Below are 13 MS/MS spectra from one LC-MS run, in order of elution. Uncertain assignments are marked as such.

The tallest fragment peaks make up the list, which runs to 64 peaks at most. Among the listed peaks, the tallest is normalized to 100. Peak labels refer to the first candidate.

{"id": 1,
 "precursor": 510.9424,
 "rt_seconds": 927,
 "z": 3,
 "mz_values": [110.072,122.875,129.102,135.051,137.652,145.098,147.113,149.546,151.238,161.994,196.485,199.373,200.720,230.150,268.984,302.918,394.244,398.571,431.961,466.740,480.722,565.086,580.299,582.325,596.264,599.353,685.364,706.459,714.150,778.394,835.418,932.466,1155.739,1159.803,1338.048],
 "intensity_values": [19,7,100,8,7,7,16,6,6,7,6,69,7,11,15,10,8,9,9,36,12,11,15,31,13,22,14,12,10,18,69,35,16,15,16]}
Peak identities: y1 +K (147.113) | y7 (778.394) | y8 +G (835.418) | y9 +P (932.466) | y9²⁺ (466.740) | b6 (599.353) | y1-H2O (129.102) | b6-NH3 (582.325)
Candidate peptides: {"KLTAANPGGESETKK": 0.90}
PTMs: none | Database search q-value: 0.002

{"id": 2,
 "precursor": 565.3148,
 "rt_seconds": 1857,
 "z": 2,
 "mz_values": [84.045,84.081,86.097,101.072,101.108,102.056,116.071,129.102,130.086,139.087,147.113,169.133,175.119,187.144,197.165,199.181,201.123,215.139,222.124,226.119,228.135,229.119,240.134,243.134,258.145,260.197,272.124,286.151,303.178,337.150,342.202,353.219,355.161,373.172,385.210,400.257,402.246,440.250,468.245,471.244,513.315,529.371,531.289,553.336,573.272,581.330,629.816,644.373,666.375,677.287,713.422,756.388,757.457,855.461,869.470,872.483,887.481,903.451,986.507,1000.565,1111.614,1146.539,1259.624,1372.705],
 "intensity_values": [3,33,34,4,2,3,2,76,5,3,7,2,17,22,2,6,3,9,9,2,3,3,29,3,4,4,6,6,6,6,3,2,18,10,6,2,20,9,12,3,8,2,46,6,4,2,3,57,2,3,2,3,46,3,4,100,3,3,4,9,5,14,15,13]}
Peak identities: y1 +R (175.119) | y2 +Q (303.178) | y3 +V (402.246) | y4 +E (531.289) | y5 +L (644.373) | y6 +L (757.457) | y7 +D (872.483) | b2 +EK (258.145) | b3 +D (373.172) | y2-NH3 (286.151) | y7-NH3 (855.461) | b2-H2O (240.134) | b3-H2O (355.161) | b4-H2O (468.245) | b5-H2O (581.330) | a1 (102.056) | int. DL-CO (201.123) | int. LE-CO (215.139) | int. VQ (228.135) | int. DL (229.119) | int. LE (243.134) | int. DLL (342.202) | int. DLLE (471.244) | E-H2O immonium (84.045) | K-NH3 immonium (84.081) | L/I immonium (86.097) | Q immonium (101.072) | K immonium (101.108)
Candidate peptides: {"EKDLLEVQR": 0.99}
PTMs: none | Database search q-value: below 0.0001
Likely also present: KLENDGVILK/2 at m/z 564.84, with y1 (147.113) | y2 (260.197) | y5 (529.371) | b7 (756.388) | b8 (869.470) | y8 (887.481) | y9 (1000.565)

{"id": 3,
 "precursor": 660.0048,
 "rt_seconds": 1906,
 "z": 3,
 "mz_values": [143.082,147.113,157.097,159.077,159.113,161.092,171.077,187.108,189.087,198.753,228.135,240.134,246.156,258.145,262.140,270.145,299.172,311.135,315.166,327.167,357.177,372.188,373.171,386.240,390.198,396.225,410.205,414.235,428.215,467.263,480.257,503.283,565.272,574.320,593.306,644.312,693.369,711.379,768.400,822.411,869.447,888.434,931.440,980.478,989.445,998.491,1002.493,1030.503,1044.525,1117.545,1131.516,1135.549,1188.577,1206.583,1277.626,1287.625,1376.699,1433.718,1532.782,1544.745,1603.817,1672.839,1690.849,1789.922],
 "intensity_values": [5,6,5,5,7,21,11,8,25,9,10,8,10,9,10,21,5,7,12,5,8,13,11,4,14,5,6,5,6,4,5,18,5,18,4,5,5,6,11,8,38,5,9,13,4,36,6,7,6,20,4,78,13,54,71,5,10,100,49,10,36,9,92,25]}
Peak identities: y1 +K (147.113) | y2 +D (262.140) | y3 +Q (390.198) | y4 +I (503.283) | y5 +A (574.320) | y6 +H (711.379) | y7 +G (768.400) | y8 +T (869.447) | y9 +E (998.491) | y10 +H (1135.549) | y11 +A (1206.583) | y12 +A (1277.626) | y13 +V (1376.699) | y14 +G (1433.718) | y15 +V (1532.782) | y16 +A (1603.817) | y17 +S (1690.849) | y18 +V (1789.922) | b2 +TS (189.087) | y3-H2O (372.188) | y3-NH3 (373.171) | y6-H2O (693.369) | y9-H2O (980.478) | y10-H2O (1117.545) | y11-H2O (1188.577) | y17-H2O (1672.839) | b2-H2O (171.077) | b3-H2O (270.145) | b4-H2O (357.177) | b5-H2O (428.215) | a2 (161.092) | int. AA (143.082) | int. VG (157.097) | int. SA (159.077) | int. SV-CO (159.113) | int. SV (187.108) | int. AVG (228.135) | int. VSA-H2O (240.134) | int. VSA (258.145) | int. GVAA (299.172) | int. SAVG (315.166)
Candidate peptides: {"TSVSAVGVAAHETGHAIQDK": 0.99}
PTMs: none | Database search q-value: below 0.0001

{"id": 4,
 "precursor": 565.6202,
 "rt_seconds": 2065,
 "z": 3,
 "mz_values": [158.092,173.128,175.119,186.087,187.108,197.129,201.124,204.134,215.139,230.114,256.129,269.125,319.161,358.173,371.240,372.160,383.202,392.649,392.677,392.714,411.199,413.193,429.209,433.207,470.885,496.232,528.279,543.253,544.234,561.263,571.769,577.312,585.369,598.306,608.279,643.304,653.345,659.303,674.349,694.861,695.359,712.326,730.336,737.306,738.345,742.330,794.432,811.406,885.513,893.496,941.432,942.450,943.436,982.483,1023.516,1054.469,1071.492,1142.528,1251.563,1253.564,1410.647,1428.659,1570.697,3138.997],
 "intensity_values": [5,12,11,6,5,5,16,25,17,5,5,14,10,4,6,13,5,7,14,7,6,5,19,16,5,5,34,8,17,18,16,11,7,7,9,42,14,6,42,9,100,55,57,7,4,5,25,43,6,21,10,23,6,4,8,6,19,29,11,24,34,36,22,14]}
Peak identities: y1 +R (175.119) | y5 (598.306) | y6 +P (695.359) | y7 +V (794.432) | y8 +V (893.496) | y12²⁺ (653.345) | y1-NH3 (158.092) | b3-H2O (372.160) | b7-H2O²⁺ (392.677) | b9-H2O (982.483) | a2 (215.139) | int. GFAH (413.193)
Candidate peptides: {"ELM[+15.9949]GFAHVVPTHQGR": 0.90}
PTMs: oxidation on M3 | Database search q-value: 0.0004

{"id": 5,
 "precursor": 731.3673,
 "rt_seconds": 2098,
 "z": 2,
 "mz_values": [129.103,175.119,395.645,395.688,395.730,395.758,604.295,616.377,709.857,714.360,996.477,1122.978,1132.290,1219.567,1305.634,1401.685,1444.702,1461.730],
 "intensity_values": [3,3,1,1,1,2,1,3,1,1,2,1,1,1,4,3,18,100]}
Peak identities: y1 +R (175.119) | y6 (714.360) | y11 (1305.634) | b8 (996.477) | p (1461.730)
Candidate peptides: {"RVEFSEFTPHGR": 0.90}
PTMs: none | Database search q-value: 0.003

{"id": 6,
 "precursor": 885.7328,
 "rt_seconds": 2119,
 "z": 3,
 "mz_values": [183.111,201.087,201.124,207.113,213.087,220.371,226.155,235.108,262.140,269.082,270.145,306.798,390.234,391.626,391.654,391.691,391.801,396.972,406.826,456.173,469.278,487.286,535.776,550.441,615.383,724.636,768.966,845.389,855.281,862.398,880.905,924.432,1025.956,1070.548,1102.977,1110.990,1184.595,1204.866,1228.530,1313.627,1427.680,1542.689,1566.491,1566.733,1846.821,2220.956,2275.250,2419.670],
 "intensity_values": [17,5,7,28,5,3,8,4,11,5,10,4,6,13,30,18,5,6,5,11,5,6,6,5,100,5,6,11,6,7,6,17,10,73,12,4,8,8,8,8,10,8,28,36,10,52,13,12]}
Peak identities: y2 +DK (262.140) | y3 +K (390.234) | y5 +PK (615.383) | y9 (1070.548) | y9²⁺ (535.776) | y10 +N (1184.595) | y11 +E (1313.627) | y12 +N (1427.680) | y13 +D (1542.689) | y14²⁺ +F (845.389) | y15²⁺ +A (880.905) | y16²⁺ +S (924.432) | y20 (2220.956) | y20²⁺ (1110.990) | b2 +LS (201.124) | b12 (1228.530) | b2-H2O (183.111) | b3-H2O (270.145) | int. SF-CO (207.113) | int. DP (213.087) | int. PK (226.155) | int. SF (235.108) | int. PEND (456.173) | int. DPKK (469.278)
Candidate peptides: {"LSSFGNSDSAFDNENPENDPKKDK": 0.99}
PTMs: none | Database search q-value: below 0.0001

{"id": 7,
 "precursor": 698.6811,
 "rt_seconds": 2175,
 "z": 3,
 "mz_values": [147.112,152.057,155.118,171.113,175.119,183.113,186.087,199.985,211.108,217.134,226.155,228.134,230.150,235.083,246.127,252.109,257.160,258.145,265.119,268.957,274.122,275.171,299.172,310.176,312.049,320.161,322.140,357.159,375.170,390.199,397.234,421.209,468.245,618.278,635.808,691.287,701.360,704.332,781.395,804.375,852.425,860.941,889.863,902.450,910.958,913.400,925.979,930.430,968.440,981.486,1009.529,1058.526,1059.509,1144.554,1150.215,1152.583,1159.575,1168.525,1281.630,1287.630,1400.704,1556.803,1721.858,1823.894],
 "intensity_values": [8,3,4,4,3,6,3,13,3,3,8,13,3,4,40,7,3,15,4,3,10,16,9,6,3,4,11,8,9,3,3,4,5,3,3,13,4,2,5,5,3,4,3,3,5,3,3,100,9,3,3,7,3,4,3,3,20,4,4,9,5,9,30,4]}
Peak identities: y1 +R (175.119) | y6 (704.332) | y8 +PE (930.430) | y9 +K (1058.526) | y10 +T (1159.575) | y11 +Q (1287.630) | y12 +I (1400.704) | y14 +GV (1556.803) | y16²⁺ +TY (910.958) | b2 +C[+57.0215]L (274.122) | b3 +T (375.170) | y8-NH3 (913.400) | y11-NH3²⁺ (635.808) | y16-NH3²⁺ (902.450) | b3-H2O (357.159) | a2 (246.127) | int. QG (186.087) | int. KP (226.155) | int. TK (230.150) | int. TY (265.119) | int. YGV (320.161) | int. TYG (322.140) | int. TYGV (421.209)
Candidate peptides: {"C[+57.0215]LTYGVIQTKPENTQGER": 0.99}
PTMs: carbamidomethylation on C1 | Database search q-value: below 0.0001

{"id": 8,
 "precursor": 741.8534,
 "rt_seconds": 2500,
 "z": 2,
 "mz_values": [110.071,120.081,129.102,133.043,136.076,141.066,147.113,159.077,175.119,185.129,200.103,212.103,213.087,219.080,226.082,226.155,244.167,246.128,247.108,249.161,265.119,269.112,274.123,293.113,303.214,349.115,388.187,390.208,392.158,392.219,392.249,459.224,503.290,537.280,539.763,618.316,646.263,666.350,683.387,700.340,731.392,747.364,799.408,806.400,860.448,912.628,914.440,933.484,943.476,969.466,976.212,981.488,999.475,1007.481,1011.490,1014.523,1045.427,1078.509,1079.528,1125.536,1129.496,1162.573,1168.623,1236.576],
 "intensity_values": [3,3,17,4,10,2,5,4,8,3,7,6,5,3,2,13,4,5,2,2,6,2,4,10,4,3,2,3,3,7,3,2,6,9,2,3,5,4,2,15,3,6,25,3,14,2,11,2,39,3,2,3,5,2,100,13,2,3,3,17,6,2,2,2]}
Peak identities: y1 +R (175.119) | y3 +QS (390.208) | y4 +F (537.280) | y5 +Y (700.340) | y6 +V (799.408) | y7 +D (914.440) | y8 +P (1011.490) | y9 +N (1125.536) | b2 +GT (159.077) | y10-NH3 (1236.576) | b2-H2O (141.066) | b3-H2O (212.103) | int. AQ (200.103) | int. PD (213.087) | F immonium (120.081) | Y immonium (136.076)
Candidate peptides: {"GTAQNPDVYFQSR": 0.99}
PTMs: none | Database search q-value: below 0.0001
Likely also present: EYLAM[+15.9949]LEDAEKR/2 at m/z 742.36, with b2 (293.113) | y2 (303.214) | y4 (503.290) | y5 (618.316) | y6 (747.364) | y7 (860.448) | y8 (1007.481)

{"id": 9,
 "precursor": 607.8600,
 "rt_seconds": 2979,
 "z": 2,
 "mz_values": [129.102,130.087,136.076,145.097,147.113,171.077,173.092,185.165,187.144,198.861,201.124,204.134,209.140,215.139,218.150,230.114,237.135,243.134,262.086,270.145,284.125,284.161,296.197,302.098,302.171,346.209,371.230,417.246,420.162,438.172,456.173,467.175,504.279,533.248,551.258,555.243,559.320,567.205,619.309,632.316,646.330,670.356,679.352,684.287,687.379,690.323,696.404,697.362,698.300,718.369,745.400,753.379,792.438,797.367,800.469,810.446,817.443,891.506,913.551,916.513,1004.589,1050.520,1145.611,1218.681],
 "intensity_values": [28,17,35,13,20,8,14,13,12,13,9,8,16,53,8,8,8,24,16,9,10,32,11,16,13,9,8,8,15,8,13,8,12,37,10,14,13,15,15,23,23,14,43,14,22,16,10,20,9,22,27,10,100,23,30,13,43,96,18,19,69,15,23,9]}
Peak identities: y1 +K (147.113) | y2 +G (204.134) | y4 +AA (346.209) | y5 +A (417.246) | y7 +AA (559.320) | y8 +Q (687.379) | y9 +L (800.469) | y10 +L (913.551) | b3 +STL (302.171) | y1-H2O (129.102) | y1-NH3 (130.087) | y8-NH3 (670.356) | b2-H2O (171.077) | b3-H2O (284.161)
Candidate peptides: {"STLLLQAAAAAGK": 0.99}
PTMs: none | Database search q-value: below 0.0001
Likely also present: TC[+57.0215]VTLVTQVVVDKNDK/3 at m/z 606.99, with b2 (262.086) | y4 (504.279) | y5 (619.309) | y6 (718.369) | y7 (817.443) | y8 (916.513) | y10 (1145.611)

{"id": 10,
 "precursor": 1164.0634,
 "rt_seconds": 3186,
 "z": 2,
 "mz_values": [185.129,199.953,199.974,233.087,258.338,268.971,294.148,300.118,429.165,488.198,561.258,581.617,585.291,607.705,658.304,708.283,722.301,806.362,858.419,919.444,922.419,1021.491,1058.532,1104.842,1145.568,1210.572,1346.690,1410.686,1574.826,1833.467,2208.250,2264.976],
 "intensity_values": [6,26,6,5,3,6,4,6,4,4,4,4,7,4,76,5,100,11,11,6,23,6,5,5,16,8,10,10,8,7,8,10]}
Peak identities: y2 +M[+15.9949]K (294.148) | y6 (722.301) | y8 +SL (922.419) | y9 +V (1021.491) | b2 +LA (185.129) | y6-CH4SO (658.304) | y8-CH4SO (858.419) | y10-CH4SO (1058.532) | y11-CH4SO (1145.568) | b6-H2O (585.291) | int. PSD (300.118) | int. PSDE (429.165)
Candidate peptides: {"LATDTTSDITVSTVSLPSDEM[+15.9949]K": 0.60}

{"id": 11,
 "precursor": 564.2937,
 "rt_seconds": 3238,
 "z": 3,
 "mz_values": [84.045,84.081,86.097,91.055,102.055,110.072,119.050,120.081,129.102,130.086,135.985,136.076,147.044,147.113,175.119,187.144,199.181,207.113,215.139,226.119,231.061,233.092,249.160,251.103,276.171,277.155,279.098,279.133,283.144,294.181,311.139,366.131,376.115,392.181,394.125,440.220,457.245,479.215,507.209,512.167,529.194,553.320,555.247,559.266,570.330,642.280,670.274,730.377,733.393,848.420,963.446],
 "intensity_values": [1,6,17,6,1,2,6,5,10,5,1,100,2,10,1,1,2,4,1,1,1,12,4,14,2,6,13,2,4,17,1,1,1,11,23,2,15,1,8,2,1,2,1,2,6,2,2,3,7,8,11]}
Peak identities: y1 +K (147.113) | y2 +F (294.181) | y6 (730.377) | b2 +LT (215.139) | b8 (848.420) | y1-H2O (129.102) | y1-NH3 (130.086) | y2-H2O (276.171) | y2-NH3 (277.155) | a2 (187.144) | int. PQ (226.119) | int. SY-H2O (233.092) | int. SY (251.103) | Q-NH3 immonium (84.045) | K-NH3 immonium (84.081) | L/I immonium (86.097) | F immonium (120.081) | Y immonium (136.076)
Candidate peptides: {"LTPQGTSYIATYTFK": 0.85}
PTMs: none | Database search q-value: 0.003
Likely also present: YDDYLYFK/2 at m/z 563.76, with b2 (279.098) | b3 (394.125) | y3 (457.245) | y4 (570.330) | b5 (670.274) | y5 (733.393) | y7 (963.446)

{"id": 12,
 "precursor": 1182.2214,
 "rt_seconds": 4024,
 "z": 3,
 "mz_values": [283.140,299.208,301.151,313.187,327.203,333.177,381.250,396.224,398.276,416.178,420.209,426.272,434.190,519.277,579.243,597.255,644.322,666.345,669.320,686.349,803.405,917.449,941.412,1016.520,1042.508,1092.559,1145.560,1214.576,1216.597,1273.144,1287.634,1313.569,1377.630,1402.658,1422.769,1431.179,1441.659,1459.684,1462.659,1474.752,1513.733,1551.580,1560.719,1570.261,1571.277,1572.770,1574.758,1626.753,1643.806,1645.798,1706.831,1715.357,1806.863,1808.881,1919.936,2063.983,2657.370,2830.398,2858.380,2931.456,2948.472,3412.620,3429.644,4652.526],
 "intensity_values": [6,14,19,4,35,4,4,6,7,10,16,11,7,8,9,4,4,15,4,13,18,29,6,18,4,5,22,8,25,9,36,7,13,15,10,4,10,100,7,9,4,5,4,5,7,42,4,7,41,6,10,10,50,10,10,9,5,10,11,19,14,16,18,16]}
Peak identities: y3 +GEK (333.177) | y4 +S (420.209) | y5 +V (519.277) | y6 +F (666.345) | y7 +H (803.405) | y8 +N (917.449) | y9 +V (1016.520) | y10 +E (1145.560) | y11 +A (1216.597) | y12 +A (1287.634) | y12²⁺ (644.322) | y13 +D (1402.658) | y14 +G (1459.684) | y15 +L (1572.770) | y16 +A (1643.806) | y17 +Y (1806.863) | y18 +I (1919.936) | b4 (327.203) | b5 +V (426.272) | b14 (1462.659) | y14-H2O (1441.659) | y31-H2O (3412.620) | a4 (299.208) | a5 (398.276) | int. VNS-H2O (283.140) | int. VNS (301.151) | int. VVN (313.187)
Candidate peptides: {"GGIVVNSQM[+15.9949]QTSDEYIYALGDAAEVNHFVSGEK": 0.99}
PTMs: oxidation on M9 | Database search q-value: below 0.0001

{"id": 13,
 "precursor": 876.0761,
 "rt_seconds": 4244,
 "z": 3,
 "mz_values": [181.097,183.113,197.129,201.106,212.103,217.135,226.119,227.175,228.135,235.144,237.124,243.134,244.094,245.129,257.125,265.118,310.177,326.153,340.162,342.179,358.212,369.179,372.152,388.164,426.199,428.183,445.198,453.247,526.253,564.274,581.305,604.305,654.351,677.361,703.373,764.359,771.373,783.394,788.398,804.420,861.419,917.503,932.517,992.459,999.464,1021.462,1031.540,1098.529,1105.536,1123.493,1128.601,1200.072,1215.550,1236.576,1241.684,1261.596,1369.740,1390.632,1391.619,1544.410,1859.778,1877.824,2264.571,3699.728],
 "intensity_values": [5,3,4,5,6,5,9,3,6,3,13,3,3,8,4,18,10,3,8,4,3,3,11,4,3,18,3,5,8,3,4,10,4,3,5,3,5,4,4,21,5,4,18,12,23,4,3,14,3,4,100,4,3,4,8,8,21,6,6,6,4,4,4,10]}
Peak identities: y2 +YK (310.177) | y4 +SE (526.253) | y5 +K (654.351) | y6 +E (783.394) | y8 +SE (999.464) | y9 +V (1098.529) | y10 +Y (1261.596) | y11 +E (1390.632) | y16 (1877.824) | b3 +MPP (326.153) | b9 (992.459) | b10 +M (1123.493) | b11 +I (1236.576) | a2 (201.106) | int. GGE (244.094) | int. PPF (342.179) | int. PFL (358.212)
Candidate peptides: {"MPPFLYGGEMIEYVSEEKSEYK": 0.99}
PTMs: none | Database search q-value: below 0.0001

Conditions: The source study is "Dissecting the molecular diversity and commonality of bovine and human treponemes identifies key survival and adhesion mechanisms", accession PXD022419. Sample details: organism: Treponema phagedenis; material: cell pellet. Peptides were produced with trypsin as the protease. Note that the instrument was Q Exactive.